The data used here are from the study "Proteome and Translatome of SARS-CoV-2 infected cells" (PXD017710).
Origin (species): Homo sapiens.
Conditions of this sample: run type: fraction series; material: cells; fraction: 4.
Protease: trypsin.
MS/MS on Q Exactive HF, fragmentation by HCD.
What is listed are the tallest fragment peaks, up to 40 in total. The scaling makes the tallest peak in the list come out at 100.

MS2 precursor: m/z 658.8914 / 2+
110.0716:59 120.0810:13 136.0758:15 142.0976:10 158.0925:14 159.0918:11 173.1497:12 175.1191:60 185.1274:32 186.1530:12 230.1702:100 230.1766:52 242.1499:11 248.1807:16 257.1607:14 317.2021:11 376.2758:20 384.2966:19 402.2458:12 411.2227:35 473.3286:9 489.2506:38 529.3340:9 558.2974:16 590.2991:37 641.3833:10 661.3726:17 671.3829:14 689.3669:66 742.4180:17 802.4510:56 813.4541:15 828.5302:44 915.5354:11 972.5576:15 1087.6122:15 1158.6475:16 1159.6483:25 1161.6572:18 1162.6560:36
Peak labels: 175.1191 y1+, 402.2458 y4+, 828.5302 y8+, 317.2021 b1+, 489.2506 b3+, 590.2991 b4+, 689.3669 b5+, 802.4510 b6+, 915.5354 b7+, 972.5576 b8+, 158.0925 y1-NH3+, 257.1607 y2-NH3+, 661.3726 a5+, 242.1499 internal IGA, 230.1702 cleaved tag
Suggested sequence: [TMT6plex]-SGDTVLIGAVR
Assignment confidence: 99%
Modifications: a TMT 6/10/11-plex tag on the N-terminus
Precursor mass error: +1.5 ppm
Matched intensity: 50%
Bond coverage: 8 of 10
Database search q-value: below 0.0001
Taxon: Homo sapiens